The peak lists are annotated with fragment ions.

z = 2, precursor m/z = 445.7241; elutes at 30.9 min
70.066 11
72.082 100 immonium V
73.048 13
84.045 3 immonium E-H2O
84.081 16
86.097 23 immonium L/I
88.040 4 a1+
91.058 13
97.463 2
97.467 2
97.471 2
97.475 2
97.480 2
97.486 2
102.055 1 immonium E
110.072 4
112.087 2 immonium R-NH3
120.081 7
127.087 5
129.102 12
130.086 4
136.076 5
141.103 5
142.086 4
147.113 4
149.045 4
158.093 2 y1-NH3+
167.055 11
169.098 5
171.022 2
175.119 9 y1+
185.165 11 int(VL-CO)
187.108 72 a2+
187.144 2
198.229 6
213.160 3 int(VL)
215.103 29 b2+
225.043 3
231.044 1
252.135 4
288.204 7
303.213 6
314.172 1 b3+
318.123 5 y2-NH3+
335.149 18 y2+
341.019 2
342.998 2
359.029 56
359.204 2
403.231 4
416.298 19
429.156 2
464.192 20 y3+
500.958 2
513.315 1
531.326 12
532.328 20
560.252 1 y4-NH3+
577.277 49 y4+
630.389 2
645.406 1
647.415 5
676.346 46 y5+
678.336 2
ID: DVVLEC[+57.0215]R
P(correct): 0.99
Elemental formula: C36H63N11O13S
Monoisotopic mass: 889.4328 Da
Error: +1.0 ppm
Explained intensity: 57%
Bonds covered: 5 of 6
Neutral mass: 889.434 Da

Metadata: Taxon: Schistosoma mansoni. Sample details: material: esophageal fragment; time: adult, 45 days after mouse infection. The protease used was trypsin.